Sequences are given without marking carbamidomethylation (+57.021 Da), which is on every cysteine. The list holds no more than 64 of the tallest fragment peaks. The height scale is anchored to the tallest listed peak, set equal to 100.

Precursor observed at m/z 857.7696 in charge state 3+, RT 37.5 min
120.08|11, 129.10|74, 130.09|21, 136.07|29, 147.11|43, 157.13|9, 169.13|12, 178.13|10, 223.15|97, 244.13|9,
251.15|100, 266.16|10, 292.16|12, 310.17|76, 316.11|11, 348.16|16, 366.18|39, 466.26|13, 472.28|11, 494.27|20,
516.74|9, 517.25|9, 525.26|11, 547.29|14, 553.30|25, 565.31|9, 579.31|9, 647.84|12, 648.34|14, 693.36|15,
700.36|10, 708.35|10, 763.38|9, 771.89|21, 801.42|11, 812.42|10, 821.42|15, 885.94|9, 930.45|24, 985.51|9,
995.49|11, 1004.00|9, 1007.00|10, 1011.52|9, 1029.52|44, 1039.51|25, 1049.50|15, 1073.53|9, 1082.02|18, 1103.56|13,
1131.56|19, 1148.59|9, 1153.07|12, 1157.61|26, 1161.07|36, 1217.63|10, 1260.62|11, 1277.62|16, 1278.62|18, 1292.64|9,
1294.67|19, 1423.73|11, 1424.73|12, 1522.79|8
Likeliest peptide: HLDKAQQNNVEHKVETFSGVYK, 0.99
PTMs: none | Monoisotopic mass: 2570.2877 Da | Mass error: -0.3 ppm | Share of listed intensity explained: 90% | Protein match: Small ribosomal subunit protein eS7 (RPS7, P62081) | Organism: Homo sapiens | Measured neutral mass: 2570.287 Da
Interpreted peaks: 251.15 [b2], 223.15 [a2], 310.17 [y2], 129.10 [y1-H2O], 1029.52 [y9], 147.11 [y1], 366.18 [b3], 1161.07 [y20++], 136.07 [imm Y], 1157.61 [y10], 1039.51 [y18++], 553.30 [y5], 930.45 [y8], 771.89 [b13++], 130.09 [y1-NH3], 494.27 [b4], 1131.56 [b20++], 1294.67 [y11], 1278.62 [b11 iso1], 1082.02 [b19++], 1277.62 [b11], 348.16 [b3-H2O], 693.36 [b6], 821.42 [b7], 1049.50 [b9], 648.34 [y11++ iso1], 547.29 [b5-H2O], 466.26 [y4], 1103.56 [y19++], 647.84 [y11++], 1424.73 [y12 iso1], 292.16 [y2-H2O], 525.26 [b9++], 801.42 [y7], 995.49 [y17-NH3++], 120.08 [imm F], 1423.73 [y12], 700.36 [y6], 1217.63 [y21++], 812.42 [b14-H2O++], 266.16 [int HK], 1004.00 [y17++], 244.13 [int DK], 517.25 [b9-NH3++ iso1], 516.74 [b9-NH3++], 579.31 [y10++], 1011.52 [y9-H2O], 763.38 [b13-NH3++], 885.94 [b15++], 1148.59 [b10], 565.31 [b5], 1522.79 [y13]

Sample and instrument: Sample species: Homo sapiens. The sample: clinical group: histologically normal; time: fetal; material: liver; extract: basic reversed-phase peptide fractionation; method: basic reversed-phase fractionation, LTQ Orbitrap Elite; fraction: 02. The peptide ions were fragmented by HCD.